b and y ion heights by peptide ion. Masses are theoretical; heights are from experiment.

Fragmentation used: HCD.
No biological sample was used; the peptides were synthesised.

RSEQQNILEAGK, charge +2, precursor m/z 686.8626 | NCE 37
147.113 42 y1
204.134 99 y2
244.140 7 b2
275.171 100 y3
372.175 48 b6 2+
373.183 16 b3
404.214 34 y4
428.717 34 b7 2+
485.259 6 b8 2+
501.242 19 b4
517.298 22 y5
549.781 3 b9 2+
629.300 26 b5
630.382 3 y6
743.343 98 b6
856.427 77 b7
969.511 37 b8
1098.554 69 b9
1169.591 17 b10
1226.612 17 b11

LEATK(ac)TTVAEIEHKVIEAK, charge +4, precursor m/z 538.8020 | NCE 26
147.113 3 y1
218.150 13 y2
243.134 24 b2
293.166 3 b5 2+
314.171 4 b3
343.690 3 b6 2+
412.753 3 y7 2+
415.219 3 b4
422.907 6 y11 3+
455.929 5 y12 3+
460.277 1 y4
489.612 4 y13 3+
523.294 7 y14 3+
533.816 12 y9 2+
559.345 3 y5
579.996 4 y15 3+
585.324 7 b5
598.338 19 y10 2+
613.679 10 y16 3+
633.856 100 y11 2+
637.358 17 y17 3+
669.365 1 b18 3+
683.390 58 y12 2+
686.372 3 b6
687.440 1 y6
733.914 34 y13 2+
784.438 21 y14 2+
787.420 4 b7
824.499 4 y7
869.491 5 y15 2+
953.541 4 y8

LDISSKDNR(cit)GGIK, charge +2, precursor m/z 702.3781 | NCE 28
147.113 21 y1
229.118 30 b2
260.197 5 y2
317.218 7 y3
342.202 16 b3
374.240 64 y4
429.234 12 b4
444.749 1 y8 2+
488.265 5 y9 2+
516.266 2 b5
531.781 35 y10 2+
588.323 100 y11 2+
629.325 3 b12 2+
644.361 3 b6
645.368 13 y6
645.836 27 y12 2+
759.388 18 b7
760.395 28 y7
873.431 9 b8
888.490 17 y8
975.522 25 y9
1062.554 37 y10
1144.559 4 b11
1175.638 6 y11
1257.643 7 b12
1290.665 2 y12